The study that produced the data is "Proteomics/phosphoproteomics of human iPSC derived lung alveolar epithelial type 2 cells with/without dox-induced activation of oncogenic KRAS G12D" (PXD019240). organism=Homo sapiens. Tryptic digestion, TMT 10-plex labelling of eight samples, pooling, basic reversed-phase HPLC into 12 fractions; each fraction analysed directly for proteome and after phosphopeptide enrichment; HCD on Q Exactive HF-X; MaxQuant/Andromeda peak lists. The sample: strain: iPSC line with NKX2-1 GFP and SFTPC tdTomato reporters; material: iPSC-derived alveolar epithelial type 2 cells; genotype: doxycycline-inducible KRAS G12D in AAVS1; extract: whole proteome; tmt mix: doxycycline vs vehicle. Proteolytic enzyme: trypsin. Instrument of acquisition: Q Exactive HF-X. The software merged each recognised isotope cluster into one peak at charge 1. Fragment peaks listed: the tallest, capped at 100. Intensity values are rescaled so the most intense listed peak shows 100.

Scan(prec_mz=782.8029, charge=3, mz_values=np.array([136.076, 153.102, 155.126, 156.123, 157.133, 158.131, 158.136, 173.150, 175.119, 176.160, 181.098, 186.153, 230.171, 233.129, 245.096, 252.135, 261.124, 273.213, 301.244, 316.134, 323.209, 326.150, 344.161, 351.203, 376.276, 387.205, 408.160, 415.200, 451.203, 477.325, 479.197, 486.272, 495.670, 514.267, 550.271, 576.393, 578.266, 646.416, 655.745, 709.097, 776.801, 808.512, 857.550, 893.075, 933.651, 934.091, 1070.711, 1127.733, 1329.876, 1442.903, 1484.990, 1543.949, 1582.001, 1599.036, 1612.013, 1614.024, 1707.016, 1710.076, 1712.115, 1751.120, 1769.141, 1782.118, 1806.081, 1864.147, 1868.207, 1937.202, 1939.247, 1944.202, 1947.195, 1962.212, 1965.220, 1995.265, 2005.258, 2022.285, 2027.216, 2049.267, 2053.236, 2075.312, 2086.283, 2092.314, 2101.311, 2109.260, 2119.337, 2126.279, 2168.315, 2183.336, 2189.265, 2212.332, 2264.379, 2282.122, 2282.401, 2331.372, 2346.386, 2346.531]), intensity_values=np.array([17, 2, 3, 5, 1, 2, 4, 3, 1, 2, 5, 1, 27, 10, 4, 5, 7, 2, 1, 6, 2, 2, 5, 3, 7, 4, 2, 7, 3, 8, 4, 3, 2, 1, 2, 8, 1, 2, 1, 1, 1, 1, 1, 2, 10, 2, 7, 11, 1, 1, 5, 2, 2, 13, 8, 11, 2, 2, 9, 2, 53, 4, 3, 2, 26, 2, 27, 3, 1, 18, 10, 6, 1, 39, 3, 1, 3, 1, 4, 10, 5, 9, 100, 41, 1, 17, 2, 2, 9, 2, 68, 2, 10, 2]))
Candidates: {"YPM(+15.99)AVGLNK(+229.16)GHK(+229.16)VTK(+229.16)": "firm"}
Modified residues: oxidation on M3, a TMT 6/10/11-plex tag on K9, a TMT 6/10/11-plex tag on K12 and a TMT 6/10/11-plex tag on K15
Theoretical neutral mass: 2345.3862 Da
Explained intensity: 60%
Cleavages seen: 14 of 14
Organism: Homo sapiens
Assignments:
376.276  y1
477.325  y2
576.393  y3
933.651  y4
1070.711  y5
1127.733  y6
1484.990  y7
1599.036  y8
1712.115  y9
1769.141  y10
1868.207  y11
1939.247  y12
2086.283  y13
2183.336  y14
261.124  b2
408.160  b3
479.197  b4
578.266  b5
1582.001  y8-NH3
1751.120  y10-H2O
2022.285  y13-CH4SO
2119.337  y14-CH4SO
344.161  b3-CH4SO
415.200  b4-CH4SO
514.267  b5-CH4SO
1707.016  b12-CH4SO
1806.081  b13-CH4SO
233.129  a2
451.203  a4
550.271  a5
776.801  prec-H2O+++
2346.386  prec
316.134  int PM(+15.99)A
136.076  imm Y
230.171  whole tag